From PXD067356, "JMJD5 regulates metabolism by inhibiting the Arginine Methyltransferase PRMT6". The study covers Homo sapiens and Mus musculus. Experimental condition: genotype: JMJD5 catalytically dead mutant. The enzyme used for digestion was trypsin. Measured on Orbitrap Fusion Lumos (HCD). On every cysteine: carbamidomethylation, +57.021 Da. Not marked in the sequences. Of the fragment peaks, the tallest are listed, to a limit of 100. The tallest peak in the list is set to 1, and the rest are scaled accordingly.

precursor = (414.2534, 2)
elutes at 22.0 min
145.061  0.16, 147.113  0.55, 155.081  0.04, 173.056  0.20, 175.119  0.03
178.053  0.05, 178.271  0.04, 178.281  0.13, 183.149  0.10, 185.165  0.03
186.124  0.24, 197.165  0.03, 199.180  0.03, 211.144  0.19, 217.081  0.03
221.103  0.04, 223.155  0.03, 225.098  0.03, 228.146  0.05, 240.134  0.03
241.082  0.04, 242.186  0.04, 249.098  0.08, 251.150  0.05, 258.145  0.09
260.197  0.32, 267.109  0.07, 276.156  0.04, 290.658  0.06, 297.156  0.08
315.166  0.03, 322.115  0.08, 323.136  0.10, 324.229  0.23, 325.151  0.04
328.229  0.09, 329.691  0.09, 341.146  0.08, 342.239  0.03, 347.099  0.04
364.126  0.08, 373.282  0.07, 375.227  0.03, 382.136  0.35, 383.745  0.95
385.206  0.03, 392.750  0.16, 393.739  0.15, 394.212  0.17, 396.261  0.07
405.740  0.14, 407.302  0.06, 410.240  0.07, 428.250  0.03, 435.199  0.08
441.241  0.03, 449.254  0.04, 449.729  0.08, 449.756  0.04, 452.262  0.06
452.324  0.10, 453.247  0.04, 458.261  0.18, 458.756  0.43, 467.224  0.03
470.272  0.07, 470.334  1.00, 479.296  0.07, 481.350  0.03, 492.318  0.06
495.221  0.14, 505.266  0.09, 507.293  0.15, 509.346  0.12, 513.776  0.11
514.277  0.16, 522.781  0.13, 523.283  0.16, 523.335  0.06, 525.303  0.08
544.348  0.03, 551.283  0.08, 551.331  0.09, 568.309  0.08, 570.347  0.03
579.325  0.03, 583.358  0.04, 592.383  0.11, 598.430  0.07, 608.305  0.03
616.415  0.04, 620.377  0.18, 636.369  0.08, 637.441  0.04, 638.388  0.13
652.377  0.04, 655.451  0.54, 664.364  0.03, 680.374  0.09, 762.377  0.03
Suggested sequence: (carb)-EGKPLLK
Est. probability: 90%
Other possibilities: none found
Modifications: carbamylation on the N-terminus | Elemental formula: C37H66N10O11 | Theoretical neutral mass: 826.4913 Da | Explained intensity: 34% | Bond coverage: 6 of 6 | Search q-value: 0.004 | Observed mass: 826.492 Da | Residues whose order the peaks leave open: none
Identified fragments: {"y4": 470.334, "y1": 147.113, "y6": 655.451, "y2": 260.197, "internal PLL": 324.229, "b1": 173.056, "a1": 145.061, "p-NH3^2": 405.740, "y4-H2O": 452.324, "y6^2": 328.229, "b3-NH3": 341.146, "b5": 568.309, "b5-NH3": 551.283, "internal GKPL": 396.261, "y5": 598.430, "y3": 373.282, "y2-H2O": 242.186, "b6-NH3": 664.364}